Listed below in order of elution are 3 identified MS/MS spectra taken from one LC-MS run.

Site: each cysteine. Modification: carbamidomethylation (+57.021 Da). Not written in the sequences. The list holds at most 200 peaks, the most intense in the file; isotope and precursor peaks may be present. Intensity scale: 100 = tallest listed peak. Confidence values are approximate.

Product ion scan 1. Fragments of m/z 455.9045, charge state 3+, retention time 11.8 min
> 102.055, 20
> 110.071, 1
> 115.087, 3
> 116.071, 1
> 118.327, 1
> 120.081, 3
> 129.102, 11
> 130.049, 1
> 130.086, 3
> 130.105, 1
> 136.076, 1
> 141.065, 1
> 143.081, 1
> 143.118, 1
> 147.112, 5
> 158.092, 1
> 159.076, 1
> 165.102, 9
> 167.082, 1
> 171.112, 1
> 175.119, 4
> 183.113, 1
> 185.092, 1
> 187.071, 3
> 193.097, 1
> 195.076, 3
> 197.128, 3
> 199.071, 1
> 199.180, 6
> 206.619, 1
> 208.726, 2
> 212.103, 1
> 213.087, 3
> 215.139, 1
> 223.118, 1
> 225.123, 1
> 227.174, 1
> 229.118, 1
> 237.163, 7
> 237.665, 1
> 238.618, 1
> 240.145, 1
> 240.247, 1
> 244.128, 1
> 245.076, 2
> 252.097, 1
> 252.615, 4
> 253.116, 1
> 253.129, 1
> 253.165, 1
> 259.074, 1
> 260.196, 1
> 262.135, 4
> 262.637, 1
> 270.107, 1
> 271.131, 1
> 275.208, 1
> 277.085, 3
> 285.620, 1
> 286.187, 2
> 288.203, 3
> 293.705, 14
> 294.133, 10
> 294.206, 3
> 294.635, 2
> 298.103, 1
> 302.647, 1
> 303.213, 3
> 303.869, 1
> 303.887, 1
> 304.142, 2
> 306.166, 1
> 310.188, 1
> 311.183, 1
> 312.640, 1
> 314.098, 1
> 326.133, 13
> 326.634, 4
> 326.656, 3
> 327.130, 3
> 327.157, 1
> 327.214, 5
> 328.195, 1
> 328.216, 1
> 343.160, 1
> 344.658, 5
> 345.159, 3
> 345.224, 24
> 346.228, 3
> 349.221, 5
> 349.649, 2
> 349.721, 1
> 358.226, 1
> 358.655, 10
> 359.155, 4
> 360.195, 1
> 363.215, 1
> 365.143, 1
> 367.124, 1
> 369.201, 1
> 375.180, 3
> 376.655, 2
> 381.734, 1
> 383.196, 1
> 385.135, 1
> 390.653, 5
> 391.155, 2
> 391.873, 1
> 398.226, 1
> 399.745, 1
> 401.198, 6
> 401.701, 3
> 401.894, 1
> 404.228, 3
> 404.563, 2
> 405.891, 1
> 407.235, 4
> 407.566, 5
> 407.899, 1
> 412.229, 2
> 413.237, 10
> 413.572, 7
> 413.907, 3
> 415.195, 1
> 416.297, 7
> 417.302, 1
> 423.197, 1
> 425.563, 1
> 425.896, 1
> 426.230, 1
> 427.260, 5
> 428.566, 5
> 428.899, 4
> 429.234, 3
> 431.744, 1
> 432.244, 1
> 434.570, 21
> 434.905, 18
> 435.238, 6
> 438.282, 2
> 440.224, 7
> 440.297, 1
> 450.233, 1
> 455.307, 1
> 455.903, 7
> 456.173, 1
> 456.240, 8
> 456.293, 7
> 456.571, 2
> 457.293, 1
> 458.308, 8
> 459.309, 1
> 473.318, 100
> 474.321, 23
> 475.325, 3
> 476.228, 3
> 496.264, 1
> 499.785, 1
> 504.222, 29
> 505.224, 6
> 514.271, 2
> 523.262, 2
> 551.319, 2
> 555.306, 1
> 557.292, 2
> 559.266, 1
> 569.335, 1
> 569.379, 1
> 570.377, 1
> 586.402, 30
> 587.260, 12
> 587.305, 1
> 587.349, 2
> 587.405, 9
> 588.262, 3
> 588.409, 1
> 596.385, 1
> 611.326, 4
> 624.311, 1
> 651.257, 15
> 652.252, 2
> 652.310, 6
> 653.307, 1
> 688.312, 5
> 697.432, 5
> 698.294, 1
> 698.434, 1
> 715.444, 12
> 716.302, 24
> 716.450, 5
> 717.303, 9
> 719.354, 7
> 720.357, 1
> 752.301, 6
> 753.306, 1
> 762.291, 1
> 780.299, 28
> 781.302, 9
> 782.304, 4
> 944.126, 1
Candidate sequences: {"M[+15.9949]RAEM[+15.9949]ELGLRK": "99%"}
Fragment matches:
- imm E, 102.055
- y1-H2O, 129.102
- y1-NH3, 130.086
- y1-H2O iso1, 130.105
- int(LG-CO), 143.118
- y1, 147.112
- int(LG), 171.112
- y4^2+, 237.163
- y4^2+ iso1, 237.665
- b2-CH4SO, 240.145
- b4^2+, 252.615
- b4^2+ iso1, 253.116
- int(EM[+15.9949]-H2O), 259.074
- int(EM[+15.9949]), 277.085
- y2-NH3, 286.187
- y5^2+, 293.705
- y5^2+ iso1, 294.206
- y2, 303.213
- b2, 304.142
- b3-CH4SO, 311.183
- b5^2+, 326.133
- b5^2+ iso1, 326.634
- int(GLR), 327.214
- int(GLR) iso1, 328.216
- y6-H2O^2+, 349.221
- y6-H2O^2+ iso1, 349.721
- y6^2+, 358.226
- b3, 375.180
- b6^2+, 390.653
- b6^2+ iso1, 391.155
- y7-CH4SO^2+, 399.745
- int(ELGL), 413.237
- y3, 416.297
- y3 iso1, 417.302
- y7^2+, 431.744
- y7^2+ iso1, 432.244
- prec-CH4SO^3+, 434.570
- prec-CH4SO^3+ iso1, 434.905
- prec-CH4SO^3+ iso2, 435.238
- b4-CH4SO, 440.224
- int(LGLR), 440.297
- y4-H2O, 455.307
- prec^3+, 455.903
- prec^3+ iso1, 456.240
- prec^3+ iso2, 456.571
- y4, 473.318
- y4 iso1, 474.321
- y4 iso2, 475.325
- a4, 476.228
- y8^2+, 496.264
- b4, 504.222
- b4 iso1, 505.224
- y5-NH3, 569.379
- y5, 586.402
- b5-CH4SO, 587.260
- b5, 651.257
- y6-H2O, 697.432
- y6-H2O iso1, 698.434
- y6, 715.444
- b6-CH4SO, 716.302
- y6 iso1, 716.450
- b6-CH4SO iso1, 717.303
- a6, 752.301
- a6 iso1, 753.306
- b6-H2O, 762.291
- b6, 780.299
- b6 iso1, 781.302
- b6 iso2, 782.304

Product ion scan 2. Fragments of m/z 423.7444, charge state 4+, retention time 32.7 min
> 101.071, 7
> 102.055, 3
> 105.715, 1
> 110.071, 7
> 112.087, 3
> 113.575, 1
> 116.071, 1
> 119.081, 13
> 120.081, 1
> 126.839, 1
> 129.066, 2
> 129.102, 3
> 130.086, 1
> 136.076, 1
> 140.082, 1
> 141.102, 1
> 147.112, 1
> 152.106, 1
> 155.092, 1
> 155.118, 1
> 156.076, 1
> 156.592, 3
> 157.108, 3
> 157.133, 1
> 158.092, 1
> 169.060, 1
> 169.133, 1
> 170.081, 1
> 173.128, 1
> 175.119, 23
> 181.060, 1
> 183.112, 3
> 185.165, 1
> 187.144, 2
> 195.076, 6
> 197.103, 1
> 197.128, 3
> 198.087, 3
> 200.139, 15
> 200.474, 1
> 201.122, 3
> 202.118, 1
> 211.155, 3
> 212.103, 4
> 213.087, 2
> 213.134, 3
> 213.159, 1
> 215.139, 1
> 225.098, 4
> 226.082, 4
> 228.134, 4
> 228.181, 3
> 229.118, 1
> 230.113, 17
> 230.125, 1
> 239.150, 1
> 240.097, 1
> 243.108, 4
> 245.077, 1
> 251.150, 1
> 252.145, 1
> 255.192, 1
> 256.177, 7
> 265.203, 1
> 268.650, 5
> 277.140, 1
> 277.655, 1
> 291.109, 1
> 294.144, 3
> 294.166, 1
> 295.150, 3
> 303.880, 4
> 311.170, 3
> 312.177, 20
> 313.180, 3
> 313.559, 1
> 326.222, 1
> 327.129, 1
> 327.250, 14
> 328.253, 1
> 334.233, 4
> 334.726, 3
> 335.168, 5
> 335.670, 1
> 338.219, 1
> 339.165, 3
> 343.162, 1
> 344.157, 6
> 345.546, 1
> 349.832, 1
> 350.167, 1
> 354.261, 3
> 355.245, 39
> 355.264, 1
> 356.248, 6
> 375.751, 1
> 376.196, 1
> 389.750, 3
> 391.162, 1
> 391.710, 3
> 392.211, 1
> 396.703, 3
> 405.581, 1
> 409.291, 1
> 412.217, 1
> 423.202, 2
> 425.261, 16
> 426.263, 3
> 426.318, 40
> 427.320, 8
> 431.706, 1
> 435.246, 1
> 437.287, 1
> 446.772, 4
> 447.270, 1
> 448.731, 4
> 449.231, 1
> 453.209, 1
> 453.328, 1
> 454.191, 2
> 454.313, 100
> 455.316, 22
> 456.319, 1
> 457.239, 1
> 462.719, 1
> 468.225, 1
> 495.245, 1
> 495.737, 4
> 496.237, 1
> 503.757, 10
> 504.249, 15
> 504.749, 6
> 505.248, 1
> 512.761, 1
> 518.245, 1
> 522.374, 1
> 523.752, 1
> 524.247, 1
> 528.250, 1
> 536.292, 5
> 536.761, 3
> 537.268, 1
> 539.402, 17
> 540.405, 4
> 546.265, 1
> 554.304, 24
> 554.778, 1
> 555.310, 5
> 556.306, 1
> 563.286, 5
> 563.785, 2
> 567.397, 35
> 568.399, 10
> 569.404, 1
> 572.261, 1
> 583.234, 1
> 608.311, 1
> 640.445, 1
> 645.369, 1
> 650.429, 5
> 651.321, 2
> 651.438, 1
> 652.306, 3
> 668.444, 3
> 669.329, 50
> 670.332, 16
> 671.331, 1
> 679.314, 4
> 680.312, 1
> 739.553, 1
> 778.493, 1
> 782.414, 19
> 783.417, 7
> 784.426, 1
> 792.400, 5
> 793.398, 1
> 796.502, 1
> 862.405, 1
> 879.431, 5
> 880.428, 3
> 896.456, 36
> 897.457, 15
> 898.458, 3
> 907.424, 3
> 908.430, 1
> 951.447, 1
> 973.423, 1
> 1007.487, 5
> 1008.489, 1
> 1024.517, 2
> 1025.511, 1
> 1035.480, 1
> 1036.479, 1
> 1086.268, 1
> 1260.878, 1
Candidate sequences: {"RVVVITQNIDELHR": "99%"}
Fragment matches:
- imm Q, 101.071
- imm E, 102.055
- imm H, 110.071
- imm R-NH3, 112.087
- b2-NH3^2+, 120.081
- y2^2+, 156.592
- y1-H2O, 157.108
- y1-NH3, 158.092
- y1, 175.119
- int(VI-CO), 185.165
- int(IT-CO), 187.144
- int(IT-H2O), 197.128
- int(NI-CO), 200.139
- int(ID-CO), 201.122
- int(TQ-CO), 202.118
- int(TQ-H2O), 212.103
- y3^2+, 213.134
- int(VI), 213.159
- int(IT), 215.139
- int(NI), 228.134
- a2, 228.181
- int(ID), 229.118
- int(TQ), 230.113
- b2-NH3, 239.150
- int(QN), 243.108
- int(DE), 245.077
- int(LH), 251.150
- b2, 256.177
- y4-H2O^2+, 268.650
- y4^2+, 277.655
- y2-H2O, 294.166
- y2-NH3, 295.150
- y2, 312.177
- y2 iso1, 313.180
- a3, 327.250
- a3 iso1, 328.253
- b6^2+, 334.726
- y5^2+, 335.168
- y5^2+ iso1, 335.670
- b3-NH3, 338.219
- int(NID), 343.162
- int(TQN), 344.157
- b3, 355.245
- b3 iso1, 356.248
- b7-H2O^2+, 389.750
- y6^2+, 391.710
- y6^2+ iso1, 392.211
- a4, 426.318
- a4 iso1, 427.320
- b4-NH3, 437.287
- b8-H2O^2+, 446.772
- b8-H2O^2+ iso1, 447.270
- y7^2+, 448.731
- y7^2+ iso1, 449.231
- b4, 454.313
- b4 iso1, 455.316
- b4 iso2, 456.319
- int(ITQN), 457.239
- y8-H2O^2+, 503.757
- y8-NH3^2+, 504.249
- y8-NH3^2+ iso1, 504.749
- y8-NH3^2+ iso2, 505.248
- y8^2+, 512.761
- y4-H2O, 536.292
- a5, 539.402
- a5 iso1, 540.405
- y4, 554.304
- y4 iso1, 555.310
- y9^2+, 563.286
- y9^2+ iso1, 563.785
- b5, 567.397
- b5 iso1, 568.399
- b5 iso2, 569.404
- a6, 640.445
- b6-H2O, 650.429
- y5-H2O, 651.321
- b6-H2O iso1, 651.438
- y5-NH3, 652.306
- b6, 668.444
- y5, 669.329
- y5 iso1, 670.332
- y5 iso2, 671.331
- b7-H2O, 778.493
- y6, 782.414
- y6 iso1, 783.417
- y6 iso2, 784.426
- b7, 796.502
- y7-NH3, 879.431
- y7-NH3 iso1, 880.428
- y7, 896.456
- y7 iso1, 897.457
- y7 iso2, 898.458
- y8-NH3, 1007.487
- y8-NH3 iso1, 1008.489
- y8, 1024.517
- y8 iso1, 1025.511

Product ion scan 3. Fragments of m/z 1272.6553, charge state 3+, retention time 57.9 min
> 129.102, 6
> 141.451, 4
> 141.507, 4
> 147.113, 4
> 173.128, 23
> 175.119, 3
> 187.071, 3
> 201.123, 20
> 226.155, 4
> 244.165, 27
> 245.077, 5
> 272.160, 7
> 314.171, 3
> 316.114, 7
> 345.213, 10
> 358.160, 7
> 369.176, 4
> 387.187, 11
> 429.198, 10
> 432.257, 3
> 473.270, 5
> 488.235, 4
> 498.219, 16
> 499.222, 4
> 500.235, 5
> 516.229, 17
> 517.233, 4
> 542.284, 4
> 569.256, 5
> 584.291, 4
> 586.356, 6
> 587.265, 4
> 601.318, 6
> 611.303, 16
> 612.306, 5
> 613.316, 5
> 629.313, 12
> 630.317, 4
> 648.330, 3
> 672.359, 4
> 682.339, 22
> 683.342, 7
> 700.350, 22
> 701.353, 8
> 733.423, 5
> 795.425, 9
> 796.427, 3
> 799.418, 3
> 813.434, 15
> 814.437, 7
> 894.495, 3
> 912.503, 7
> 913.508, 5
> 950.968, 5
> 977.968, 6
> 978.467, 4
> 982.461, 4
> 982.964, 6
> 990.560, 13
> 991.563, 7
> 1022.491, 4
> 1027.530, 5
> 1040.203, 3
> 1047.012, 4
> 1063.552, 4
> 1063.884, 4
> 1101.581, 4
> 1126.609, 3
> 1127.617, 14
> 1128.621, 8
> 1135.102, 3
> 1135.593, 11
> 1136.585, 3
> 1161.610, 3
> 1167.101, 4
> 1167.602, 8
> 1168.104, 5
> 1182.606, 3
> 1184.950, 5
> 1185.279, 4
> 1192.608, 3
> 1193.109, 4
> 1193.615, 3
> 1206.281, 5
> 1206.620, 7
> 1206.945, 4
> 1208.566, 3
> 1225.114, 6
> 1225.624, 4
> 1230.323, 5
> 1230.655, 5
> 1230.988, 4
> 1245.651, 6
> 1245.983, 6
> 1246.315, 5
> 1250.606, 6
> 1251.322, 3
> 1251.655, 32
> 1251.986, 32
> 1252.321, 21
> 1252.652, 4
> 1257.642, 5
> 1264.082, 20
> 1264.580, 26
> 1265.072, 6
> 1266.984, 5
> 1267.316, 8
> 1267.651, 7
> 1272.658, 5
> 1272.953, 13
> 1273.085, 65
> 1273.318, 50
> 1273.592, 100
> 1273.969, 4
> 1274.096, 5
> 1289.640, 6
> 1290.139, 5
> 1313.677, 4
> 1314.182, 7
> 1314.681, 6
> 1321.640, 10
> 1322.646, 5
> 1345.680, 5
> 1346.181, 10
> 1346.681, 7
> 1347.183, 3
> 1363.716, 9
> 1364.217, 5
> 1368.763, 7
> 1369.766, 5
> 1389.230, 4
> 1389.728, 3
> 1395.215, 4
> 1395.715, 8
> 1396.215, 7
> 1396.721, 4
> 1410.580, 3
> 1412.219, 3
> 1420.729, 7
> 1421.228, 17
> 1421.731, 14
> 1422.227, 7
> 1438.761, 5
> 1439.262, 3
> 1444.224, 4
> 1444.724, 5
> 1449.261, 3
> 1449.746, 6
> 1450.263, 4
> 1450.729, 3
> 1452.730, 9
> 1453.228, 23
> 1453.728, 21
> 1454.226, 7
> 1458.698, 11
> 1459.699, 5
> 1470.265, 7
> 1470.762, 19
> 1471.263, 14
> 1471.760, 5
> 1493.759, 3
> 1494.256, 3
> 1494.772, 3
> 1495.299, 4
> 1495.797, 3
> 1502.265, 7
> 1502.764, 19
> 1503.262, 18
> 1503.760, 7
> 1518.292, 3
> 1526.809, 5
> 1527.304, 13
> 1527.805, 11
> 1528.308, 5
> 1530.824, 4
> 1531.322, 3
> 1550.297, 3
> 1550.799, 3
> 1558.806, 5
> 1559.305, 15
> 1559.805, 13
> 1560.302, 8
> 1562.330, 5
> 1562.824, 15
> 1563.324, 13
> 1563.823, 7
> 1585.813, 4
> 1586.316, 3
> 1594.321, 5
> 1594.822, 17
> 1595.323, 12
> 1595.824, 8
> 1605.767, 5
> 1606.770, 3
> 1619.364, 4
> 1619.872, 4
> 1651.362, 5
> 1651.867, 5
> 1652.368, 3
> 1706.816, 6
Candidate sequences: {"SLADELALVDVLEDKLKGEM[+15.9949]M[+15.9949]DLQHGSLFLQTPK": "99%"}
Fragment matches:
- y1-H2O, 129.102
- y1, 147.113
- a2, 173.128
- int(AD), 187.071
- b2, 201.123
- y2-H2O, 226.155
- y2, 244.165
- int(DE), 245.077
- b3, 272.160
- int(ELA), 314.171
- int(ADE), 316.114
- y3, 345.213
- int(DEL), 358.160
- b4-H2O, 369.176
- b4, 387.187
- int(LADE), 429.198
- y4, 473.270
- a5, 488.235
- b5-H2O, 498.219
- b5-H2O iso1, 499.222
- b5, 516.229
- b5 iso1, 517.233
- y5, 586.356
- a6, 601.318
- b6-H2O, 611.303
- b6-H2O iso1, 612.306
- b6, 629.313
- b6 iso1, 630.317
- a7, 672.359
- b7-H2O, 682.339
- b7-H2O iso1, 683.342
- b7, 700.350
- b7 iso1, 701.353
- y6, 733.423
- b8-H2O, 795.425
- b8-H2O iso1, 796.427
- b8, 813.434
- b8 iso1, 814.437
- b9-H2O, 894.495
- b9, 912.503
- b9 iso1, 913.508
- y17^2+, 982.461
- y17^2+ iso1, 982.964
- y9, 990.560
- y9 iso1, 991.563
- b10, 1027.530
- y10, 1127.617
- y10 iso1, 1128.621
- prec-CH4SO^3+, 1251.322
- prec-NH3^3+, 1266.984
- prec-NH3^3+ iso1, 1267.316
- prec-NH3^3+ iso2, 1267.651
- prec^3+, 1272.658
- y23-CH4SO^2+, 1313.677
- y23-CH4SO^2+ iso1, 1314.182
- y23-CH4SO^2+ iso2, 1314.681
- y23^2+, 1345.680
- y23^2+ iso1, 1346.181
- y23^2+ iso2, 1346.681
- y23^2+ iso3, 1347.183
- y12, 1368.763
- y12 iso1, 1369.766
- y24^2+, 1395.215
- y24^2+ iso1, 1395.715
- y24^2+ iso2, 1396.215
- y24^2+ iso3, 1396.721
- y25-CH4SO^2+, 1420.729
- y25-CH4SO^2+ iso1, 1421.228
- y25-CH4SO^2+ iso2, 1421.731
- y25-CH4SO^2+ iso3, 1422.227
- y25-NH3^2+, 1444.224
- y25-NH3^2+ iso1, 1444.724
- y25^2+, 1452.730
- y25^2+ iso1, 1453.228
- y25^2+ iso2, 1453.728
- y25^2+ iso3, 1454.226
- y26-CH4SO^2+, 1470.265
- y26-CH4SO^2+ iso1, 1470.762
- y26-CH4SO^2+ iso2, 1471.263
- y26-CH4SO^2+ iso3, 1471.760
- y26-NH3^2+, 1493.759
- y26-NH3^2+ iso1, 1494.256
- y26^2+, 1502.265
- y26^2+ iso1, 1502.764
- y26^2+ iso2, 1503.262
- y26^2+ iso3, 1503.760
- y27-CH4SO^2+, 1526.809
- y27-CH4SO^2+ iso1, 1527.304
- y27-CH4SO^2+ iso2, 1527.805
- y27-CH4SO^2+ iso3, 1528.308
- y27-NH3^2+, 1550.297
- y27-NH3^2+ iso1, 1550.799
- y27^2+, 1558.806
- y27^2+ iso1, 1559.305
- y27^2+ iso2, 1559.805
- y27^2+ iso3, 1560.302
- y28-CH4SO^2+, 1562.330
- y28-CH4SO^2+ iso1, 1562.824
- y28-CH4SO^2+ iso2, 1563.324
- y28-CH4SO^2+ iso3, 1563.823
- y28-NH3^2+, 1585.813
- y28-NH3^2+ iso1, 1586.316
- y28^2+, 1594.321
- b15-NH3, 1594.822
- b15-NH3 iso1, 1595.824

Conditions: Organism: Homo sapiens. Recorded for this sample: material: right atrium biopsy; clinical group: mitral valve regurgitation; fraction: 4. Proteins were subjected to digestion with trypsin. For these measurements the instrument was Q Exactive and fragmentation was done by HCD.